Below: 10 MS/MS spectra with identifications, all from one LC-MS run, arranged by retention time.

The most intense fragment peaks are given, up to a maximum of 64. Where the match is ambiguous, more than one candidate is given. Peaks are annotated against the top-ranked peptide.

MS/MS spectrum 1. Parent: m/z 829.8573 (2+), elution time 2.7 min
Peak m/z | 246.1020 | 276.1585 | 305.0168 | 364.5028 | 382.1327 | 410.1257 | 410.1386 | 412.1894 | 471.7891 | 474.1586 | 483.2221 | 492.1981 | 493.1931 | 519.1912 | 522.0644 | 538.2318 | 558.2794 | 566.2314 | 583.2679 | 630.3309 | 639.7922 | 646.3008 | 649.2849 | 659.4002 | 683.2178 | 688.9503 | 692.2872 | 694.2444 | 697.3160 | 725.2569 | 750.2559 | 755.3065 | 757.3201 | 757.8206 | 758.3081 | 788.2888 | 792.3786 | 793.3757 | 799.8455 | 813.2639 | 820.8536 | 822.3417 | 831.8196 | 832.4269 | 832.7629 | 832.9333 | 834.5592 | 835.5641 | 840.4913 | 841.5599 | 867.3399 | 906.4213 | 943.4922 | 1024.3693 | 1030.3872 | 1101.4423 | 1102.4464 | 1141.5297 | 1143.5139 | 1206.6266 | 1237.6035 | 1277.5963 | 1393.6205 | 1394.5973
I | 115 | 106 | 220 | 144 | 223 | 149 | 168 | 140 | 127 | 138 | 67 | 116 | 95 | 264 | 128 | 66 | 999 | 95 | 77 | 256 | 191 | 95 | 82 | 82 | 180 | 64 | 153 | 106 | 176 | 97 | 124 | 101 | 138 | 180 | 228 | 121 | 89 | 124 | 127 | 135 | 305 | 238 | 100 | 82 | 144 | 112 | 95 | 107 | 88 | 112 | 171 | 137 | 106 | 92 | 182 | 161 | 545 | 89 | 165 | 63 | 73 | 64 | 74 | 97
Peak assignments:
276.1585  y2
382.1327  b3
519.1912  b4
558.2794  y5
692.2872  b12^2
792.3786  y7
820.8536  precursor-H2O^2
867.3399  b7
906.4213  y8
1030.3872  b8
1101.4423  b9
1277.5963  y11
Sequences that fit: {"HEDHPHNYAPANEK": "90%"}

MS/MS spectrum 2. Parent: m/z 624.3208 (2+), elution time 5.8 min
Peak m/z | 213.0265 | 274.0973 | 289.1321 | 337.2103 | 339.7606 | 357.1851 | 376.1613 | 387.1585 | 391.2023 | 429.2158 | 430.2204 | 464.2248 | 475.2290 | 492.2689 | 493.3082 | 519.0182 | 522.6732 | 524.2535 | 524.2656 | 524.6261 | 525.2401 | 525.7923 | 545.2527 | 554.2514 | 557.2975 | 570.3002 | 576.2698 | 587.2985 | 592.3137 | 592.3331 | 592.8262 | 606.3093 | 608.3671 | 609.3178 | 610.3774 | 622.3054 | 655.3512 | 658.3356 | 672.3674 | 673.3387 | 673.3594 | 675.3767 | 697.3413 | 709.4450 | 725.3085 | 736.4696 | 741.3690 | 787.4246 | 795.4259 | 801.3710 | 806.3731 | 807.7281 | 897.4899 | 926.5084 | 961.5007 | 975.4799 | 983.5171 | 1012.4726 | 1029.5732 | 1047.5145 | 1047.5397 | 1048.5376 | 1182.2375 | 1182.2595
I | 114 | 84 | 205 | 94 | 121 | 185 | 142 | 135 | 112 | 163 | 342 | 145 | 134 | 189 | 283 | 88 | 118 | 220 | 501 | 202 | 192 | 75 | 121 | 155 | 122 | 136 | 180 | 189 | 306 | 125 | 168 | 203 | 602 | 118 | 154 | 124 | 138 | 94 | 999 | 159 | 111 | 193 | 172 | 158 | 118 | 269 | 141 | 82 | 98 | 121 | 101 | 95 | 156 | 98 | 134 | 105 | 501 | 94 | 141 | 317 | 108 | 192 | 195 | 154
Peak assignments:
391.2023  y3
492.2689  y9-CH4SO^2
524.2656  y9^2
576.2698  b5
655.3512  y6-NH3
672.3674  y6
673.3387  b6
736.4696  y7-CH4SO
1047.5397  y9
Sequences that fit: {"TVSC(+57.02)KPLAM(+15.99)PK": "90%"}

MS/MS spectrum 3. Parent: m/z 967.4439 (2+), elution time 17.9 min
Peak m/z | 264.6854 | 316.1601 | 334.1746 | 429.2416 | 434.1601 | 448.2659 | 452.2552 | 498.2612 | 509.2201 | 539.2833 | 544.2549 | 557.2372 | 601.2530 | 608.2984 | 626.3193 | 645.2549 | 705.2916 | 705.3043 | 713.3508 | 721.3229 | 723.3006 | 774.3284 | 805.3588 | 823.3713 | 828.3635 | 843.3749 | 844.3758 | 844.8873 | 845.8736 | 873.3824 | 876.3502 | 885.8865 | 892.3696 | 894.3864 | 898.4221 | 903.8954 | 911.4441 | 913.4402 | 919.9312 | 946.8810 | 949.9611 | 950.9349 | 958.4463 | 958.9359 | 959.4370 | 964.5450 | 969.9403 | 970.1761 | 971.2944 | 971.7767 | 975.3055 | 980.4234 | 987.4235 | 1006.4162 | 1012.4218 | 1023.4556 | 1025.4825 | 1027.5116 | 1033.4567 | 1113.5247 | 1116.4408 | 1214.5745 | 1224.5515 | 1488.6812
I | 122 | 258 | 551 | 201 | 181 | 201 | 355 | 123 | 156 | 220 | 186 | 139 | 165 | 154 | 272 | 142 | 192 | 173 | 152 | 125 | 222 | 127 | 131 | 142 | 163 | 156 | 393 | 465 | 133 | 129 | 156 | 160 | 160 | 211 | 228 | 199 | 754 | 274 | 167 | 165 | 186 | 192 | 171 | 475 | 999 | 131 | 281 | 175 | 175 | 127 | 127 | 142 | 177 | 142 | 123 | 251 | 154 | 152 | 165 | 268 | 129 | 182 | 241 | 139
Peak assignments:
316.1601  b3-H2O
334.1746  b3
429.2416  b4-H2O
452.2552  y4
539.2833  y5
608.2984  y6-H2O
626.3193  y6
713.3508  y7
721.3229  b6
805.3588  b7-NH3
844.3758  y16^2
885.8865  b17-NH3^2
892.3696  b8-NH3
894.3864  b17^2
911.4441  y9
958.4463  precursor-H2O^2
958.9359  precursor-NH3^2
959.4370  precursor-NH3^2 iso1
1006.4162  b9-NH3
1023.4556  b9
1025.4825  y10
Sequences that fit: {"VFSLC(+57.02)NTSNPTSSSPAHK": "99%"}

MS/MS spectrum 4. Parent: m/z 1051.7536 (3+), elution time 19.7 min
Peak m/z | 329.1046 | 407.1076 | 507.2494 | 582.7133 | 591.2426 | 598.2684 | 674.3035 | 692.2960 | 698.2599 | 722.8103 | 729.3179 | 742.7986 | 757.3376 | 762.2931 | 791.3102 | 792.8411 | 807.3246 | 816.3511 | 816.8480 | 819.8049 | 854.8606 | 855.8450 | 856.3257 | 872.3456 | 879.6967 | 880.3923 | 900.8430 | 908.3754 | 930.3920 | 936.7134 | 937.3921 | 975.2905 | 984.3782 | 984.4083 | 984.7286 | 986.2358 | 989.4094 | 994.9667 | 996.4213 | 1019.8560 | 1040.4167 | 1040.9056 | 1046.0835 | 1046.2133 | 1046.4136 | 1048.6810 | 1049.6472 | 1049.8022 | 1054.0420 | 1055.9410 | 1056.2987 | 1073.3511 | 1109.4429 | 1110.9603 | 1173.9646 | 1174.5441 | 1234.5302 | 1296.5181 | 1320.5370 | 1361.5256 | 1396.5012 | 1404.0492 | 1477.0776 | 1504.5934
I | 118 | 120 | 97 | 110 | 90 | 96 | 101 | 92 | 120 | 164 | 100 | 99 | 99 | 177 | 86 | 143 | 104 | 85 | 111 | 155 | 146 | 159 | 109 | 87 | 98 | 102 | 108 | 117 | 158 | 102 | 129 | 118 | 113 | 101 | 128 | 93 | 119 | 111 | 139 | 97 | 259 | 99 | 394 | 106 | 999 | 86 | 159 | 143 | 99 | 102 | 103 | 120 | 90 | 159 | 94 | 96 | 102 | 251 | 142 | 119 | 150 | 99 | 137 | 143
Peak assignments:
329.1046  b4-H2O
674.3035  y5-H2O
692.2960  y5
698.2599  y11^2
722.8103  b15^2
762.2931  y12^2
807.3246  y6
930.3920  b18^2
984.3782  y16^2
984.4083  y26^3
1040.9056  y17^2
1046.0835  precursor-NH3^3
1046.4136  precursor-NH3^3 iso1
1109.4429  b21^2
1173.9646  b22^2
1404.0492  y24^2
Sequences that fit: {"SDGSPAGDKEELGNSWQTDQDEDQEC(+57.02)QK": "90%"}

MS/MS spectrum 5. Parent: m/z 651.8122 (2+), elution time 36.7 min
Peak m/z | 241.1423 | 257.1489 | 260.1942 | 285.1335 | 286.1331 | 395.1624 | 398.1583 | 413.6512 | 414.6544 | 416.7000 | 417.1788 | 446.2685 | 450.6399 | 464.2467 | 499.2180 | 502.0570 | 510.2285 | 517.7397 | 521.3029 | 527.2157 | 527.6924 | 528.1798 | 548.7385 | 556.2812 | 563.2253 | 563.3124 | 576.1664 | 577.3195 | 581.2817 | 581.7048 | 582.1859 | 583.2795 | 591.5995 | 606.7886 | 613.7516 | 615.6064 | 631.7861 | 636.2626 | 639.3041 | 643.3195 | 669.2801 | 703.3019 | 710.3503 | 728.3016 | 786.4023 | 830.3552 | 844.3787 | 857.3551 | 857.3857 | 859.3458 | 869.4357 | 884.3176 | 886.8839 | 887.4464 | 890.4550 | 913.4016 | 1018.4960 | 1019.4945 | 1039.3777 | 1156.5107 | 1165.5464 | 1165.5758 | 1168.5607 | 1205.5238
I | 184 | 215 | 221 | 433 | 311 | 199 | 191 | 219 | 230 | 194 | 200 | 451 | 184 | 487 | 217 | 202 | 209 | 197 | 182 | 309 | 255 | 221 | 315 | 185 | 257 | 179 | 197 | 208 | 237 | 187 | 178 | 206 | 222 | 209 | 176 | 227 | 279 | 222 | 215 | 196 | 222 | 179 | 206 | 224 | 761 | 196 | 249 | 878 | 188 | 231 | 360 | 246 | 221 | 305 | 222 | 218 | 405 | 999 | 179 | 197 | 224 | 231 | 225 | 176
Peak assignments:
260.1942  y2
285.1335  b2
398.1583  b3-H2O
446.2685  y3
499.2180  b4-H2O
527.2157  internal-PNEW
583.2795  y9^2
728.3016  b6
786.4023  y6
857.3551  b7
869.4357  y7-H2O
887.4464  y7
1018.4960  y8
1156.5107  b9
1165.5758  y9
Sequences that fit: {"HFMTPNEWLK": "99%"}

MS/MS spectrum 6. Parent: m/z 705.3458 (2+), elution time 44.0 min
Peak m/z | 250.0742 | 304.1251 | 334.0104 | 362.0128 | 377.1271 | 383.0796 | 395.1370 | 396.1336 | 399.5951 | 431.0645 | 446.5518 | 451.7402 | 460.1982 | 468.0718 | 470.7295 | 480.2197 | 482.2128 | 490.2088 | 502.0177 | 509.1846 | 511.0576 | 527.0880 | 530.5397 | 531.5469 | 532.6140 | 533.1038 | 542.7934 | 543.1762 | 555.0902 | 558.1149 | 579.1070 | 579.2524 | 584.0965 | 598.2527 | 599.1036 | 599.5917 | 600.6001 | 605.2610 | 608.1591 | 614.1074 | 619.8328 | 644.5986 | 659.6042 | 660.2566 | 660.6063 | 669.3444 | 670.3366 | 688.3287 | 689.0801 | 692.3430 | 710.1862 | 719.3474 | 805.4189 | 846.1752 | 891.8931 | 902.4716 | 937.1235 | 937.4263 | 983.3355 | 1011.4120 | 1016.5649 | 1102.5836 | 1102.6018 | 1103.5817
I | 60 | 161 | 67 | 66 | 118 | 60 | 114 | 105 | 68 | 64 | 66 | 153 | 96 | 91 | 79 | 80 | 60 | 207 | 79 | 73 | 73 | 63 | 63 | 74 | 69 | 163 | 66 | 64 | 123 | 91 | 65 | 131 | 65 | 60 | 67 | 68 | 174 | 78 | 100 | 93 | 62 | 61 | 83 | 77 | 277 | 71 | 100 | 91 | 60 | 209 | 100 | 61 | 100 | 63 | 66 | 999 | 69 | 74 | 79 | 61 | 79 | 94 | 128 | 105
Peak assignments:
377.1271  b3-H2O
395.1370  b3
451.7402  y8^2
460.1982  y4-H2O
490.2088  b4-H2O
542.7934  y10-H2O^2
579.2524  y5
605.2610  b5
692.3430  y6
805.4189  y7
902.4716  y8
1102.6018  y10
Sequences that fit: {"FC(+57.02)SLPIITEDSK": "99%"}

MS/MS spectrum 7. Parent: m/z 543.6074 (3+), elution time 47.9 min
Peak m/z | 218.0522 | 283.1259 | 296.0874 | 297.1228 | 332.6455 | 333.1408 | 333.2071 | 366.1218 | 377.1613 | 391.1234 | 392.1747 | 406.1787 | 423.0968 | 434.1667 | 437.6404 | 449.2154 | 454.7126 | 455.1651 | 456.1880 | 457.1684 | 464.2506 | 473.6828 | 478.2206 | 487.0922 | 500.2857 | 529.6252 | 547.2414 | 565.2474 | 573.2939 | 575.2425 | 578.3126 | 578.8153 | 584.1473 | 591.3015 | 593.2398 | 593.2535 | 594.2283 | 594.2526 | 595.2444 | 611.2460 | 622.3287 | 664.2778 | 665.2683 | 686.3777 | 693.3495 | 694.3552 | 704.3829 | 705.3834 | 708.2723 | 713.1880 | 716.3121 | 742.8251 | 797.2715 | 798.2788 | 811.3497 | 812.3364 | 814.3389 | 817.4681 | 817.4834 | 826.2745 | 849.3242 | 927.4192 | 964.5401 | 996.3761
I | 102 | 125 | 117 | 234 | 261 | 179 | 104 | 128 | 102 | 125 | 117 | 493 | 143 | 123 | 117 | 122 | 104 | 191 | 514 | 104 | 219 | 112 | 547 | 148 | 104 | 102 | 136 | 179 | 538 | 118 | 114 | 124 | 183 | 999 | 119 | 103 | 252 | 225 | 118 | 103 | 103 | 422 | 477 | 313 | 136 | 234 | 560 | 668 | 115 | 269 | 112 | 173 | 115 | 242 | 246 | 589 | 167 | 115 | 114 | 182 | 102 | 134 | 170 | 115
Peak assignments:
333.1408  b6^2
455.1651  internal-MDHA
457.1684  b4
478.2206  y4
573.2939  y5-H2O
578.3126  y10-NH3^2
578.8153  y10-NH3^2 iso1
591.3015  y5
594.2283  b5
665.2683  b6
686.3777  y6-H2O
704.3829  y6
812.3364  b7
817.4834  y7
964.5401  y8
Sequences that fit: {"(-17.03)-QVMDHAFLLLSSER": "90%"}

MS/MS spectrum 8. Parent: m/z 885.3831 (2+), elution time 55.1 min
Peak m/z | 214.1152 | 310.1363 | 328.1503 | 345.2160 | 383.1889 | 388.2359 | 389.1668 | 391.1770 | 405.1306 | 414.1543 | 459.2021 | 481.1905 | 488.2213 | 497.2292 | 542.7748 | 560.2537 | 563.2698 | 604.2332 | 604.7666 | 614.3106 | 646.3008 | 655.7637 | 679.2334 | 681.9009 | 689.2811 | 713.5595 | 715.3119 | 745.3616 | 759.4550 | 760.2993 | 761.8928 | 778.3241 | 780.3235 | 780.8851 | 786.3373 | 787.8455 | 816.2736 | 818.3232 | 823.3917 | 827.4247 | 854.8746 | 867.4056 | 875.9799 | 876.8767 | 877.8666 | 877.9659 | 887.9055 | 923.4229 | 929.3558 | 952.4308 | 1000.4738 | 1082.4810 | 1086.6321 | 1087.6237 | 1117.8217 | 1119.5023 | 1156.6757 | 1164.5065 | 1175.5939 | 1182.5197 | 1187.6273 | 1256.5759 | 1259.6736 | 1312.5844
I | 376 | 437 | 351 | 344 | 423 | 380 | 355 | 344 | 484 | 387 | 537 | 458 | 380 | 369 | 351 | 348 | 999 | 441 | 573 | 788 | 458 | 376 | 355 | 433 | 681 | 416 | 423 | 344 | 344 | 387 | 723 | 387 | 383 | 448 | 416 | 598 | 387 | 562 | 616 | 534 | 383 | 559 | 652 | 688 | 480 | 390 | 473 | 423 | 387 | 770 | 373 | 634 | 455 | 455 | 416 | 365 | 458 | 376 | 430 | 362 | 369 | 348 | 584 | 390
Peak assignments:
459.2021  b4
563.2698  y4
689.2811  b6
818.3232  b7
823.3917  y6
876.8767  precursor-NH3^2
929.3558  b8-H2O
952.4308  y7
1164.5065  y9-H2O
1182.5197  y9
Sequences that fit: {"LSEEETEELM(+15.99)AWMR": "85%"}

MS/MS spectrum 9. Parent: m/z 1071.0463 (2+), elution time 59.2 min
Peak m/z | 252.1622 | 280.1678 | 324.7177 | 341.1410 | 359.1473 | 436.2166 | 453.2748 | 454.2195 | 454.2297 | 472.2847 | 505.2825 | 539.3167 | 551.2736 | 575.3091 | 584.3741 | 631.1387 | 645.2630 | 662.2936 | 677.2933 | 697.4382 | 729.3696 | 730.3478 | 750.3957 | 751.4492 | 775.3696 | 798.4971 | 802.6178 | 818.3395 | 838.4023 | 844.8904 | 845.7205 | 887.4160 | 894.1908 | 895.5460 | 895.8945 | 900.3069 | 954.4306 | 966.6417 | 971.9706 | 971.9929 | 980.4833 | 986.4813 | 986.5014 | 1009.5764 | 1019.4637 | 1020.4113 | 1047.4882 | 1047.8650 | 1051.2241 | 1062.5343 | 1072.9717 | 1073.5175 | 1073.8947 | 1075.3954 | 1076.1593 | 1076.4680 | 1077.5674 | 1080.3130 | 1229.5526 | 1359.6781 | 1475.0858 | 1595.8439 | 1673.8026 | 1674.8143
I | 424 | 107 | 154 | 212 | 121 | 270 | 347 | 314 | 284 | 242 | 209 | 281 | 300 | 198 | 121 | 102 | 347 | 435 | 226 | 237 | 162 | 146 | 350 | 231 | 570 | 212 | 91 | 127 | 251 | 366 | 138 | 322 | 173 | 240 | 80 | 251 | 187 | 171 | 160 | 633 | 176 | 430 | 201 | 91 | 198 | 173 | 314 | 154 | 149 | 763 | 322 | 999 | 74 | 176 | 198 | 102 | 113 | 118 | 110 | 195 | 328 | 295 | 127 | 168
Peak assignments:
453.2748  y4-H2O
584.3741  y5
645.2630  b6-NH3
662.2936  b6
697.4382  y6
775.3696  b7
798.4971  y7
895.5460  y8
1009.5764  y9
1062.5343  precursor-NH3^2
Sequences that fit: {"FPAMTNINENNPTLLNPIK": "90%"}

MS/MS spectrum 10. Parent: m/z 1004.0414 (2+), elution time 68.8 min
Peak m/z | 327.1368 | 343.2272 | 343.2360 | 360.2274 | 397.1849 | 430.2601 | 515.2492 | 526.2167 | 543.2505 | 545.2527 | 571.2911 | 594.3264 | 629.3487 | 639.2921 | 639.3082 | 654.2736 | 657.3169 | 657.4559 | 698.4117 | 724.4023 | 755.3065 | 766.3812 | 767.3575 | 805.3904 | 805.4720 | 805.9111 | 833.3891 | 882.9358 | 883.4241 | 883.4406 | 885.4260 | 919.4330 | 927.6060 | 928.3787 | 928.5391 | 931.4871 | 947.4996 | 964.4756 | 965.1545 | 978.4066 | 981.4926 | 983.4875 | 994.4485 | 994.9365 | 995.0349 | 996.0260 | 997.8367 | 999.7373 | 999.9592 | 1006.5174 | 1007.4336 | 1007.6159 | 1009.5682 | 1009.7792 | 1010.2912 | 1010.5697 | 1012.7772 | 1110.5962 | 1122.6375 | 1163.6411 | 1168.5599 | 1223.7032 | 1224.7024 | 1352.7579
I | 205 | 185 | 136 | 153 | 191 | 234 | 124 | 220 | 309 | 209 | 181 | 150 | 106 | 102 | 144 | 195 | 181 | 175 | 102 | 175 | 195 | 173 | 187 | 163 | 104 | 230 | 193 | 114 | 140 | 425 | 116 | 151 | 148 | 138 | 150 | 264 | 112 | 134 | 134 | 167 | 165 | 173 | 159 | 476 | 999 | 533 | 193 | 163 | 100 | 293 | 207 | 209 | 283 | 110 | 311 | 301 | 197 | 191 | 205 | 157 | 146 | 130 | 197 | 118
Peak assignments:
343.2360  y3
360.2274  internal-FVL
397.1849  b4-H2O
430.2601  y4
515.2492  a5
526.2167  b5-NH3
543.2505  b5
639.3082  b6-NH3
724.4023  y13-NH3^2
766.3812  b7-H2O
767.3575  b7-NH3
805.4720  y7
885.4260  b8
931.4871  y17-NH3^2
981.4926  b9-NH3
995.0349  precursor-H2O^2
1009.5682  y9
1010.5697  y9 iso1
1122.6375  y10
1223.7032  y11
Sequences that fit: {"QQGTQLQTIGFVLYSVPK": "90%"}

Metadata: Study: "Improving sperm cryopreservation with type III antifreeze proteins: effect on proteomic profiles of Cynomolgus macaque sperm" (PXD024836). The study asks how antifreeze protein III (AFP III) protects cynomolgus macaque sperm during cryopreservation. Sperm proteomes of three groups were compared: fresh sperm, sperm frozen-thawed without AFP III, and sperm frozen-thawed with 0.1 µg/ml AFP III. Sample details: organism: Macaca fascicularis; material: sperm. The protein sample was treated with trypsin for digestion. The peptides were measured on timsTOF Pro.